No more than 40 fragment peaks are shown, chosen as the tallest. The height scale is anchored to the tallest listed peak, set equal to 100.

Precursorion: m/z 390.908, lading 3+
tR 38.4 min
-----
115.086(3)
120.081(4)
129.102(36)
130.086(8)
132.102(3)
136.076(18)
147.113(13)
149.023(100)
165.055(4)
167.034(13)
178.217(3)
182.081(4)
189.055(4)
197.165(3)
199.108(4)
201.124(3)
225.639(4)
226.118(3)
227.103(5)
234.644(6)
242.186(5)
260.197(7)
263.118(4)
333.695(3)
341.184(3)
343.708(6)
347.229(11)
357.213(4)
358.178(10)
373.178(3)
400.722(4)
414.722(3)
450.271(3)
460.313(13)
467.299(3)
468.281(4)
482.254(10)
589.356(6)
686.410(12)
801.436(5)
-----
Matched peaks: 147.113 y1 | 260.197 y2 | 347.229 y3 | 460.313 y4 | 589.356 y5 | 686.410 y6 | 343.708 y6²⁺ | 801.436 y7 | 242.186 b2 | 129.102 y1-H2O | 130.086 y1-NH3 | 467.299 b4-H2O | 468.281 b4-NH3 | 234.644 b4-NH3²⁺ | 341.184 internal KDP | 357.213 internal LKD
Putative peptide: KLKDPELSLK
Probability: 0.99
Formula: C53H95N13O16; Monoisotopic mass: 1169.7020 Da; Intensity explained: 40%; Observed mass: 1169.702 Da; Stretches of unproven order: K1-L2

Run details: Species: Homo sapiens. A protease was not used on the sample before the peptides were measured. Spectra were recorded on Orbitrap Fusion Lumos using HCD fragmentation.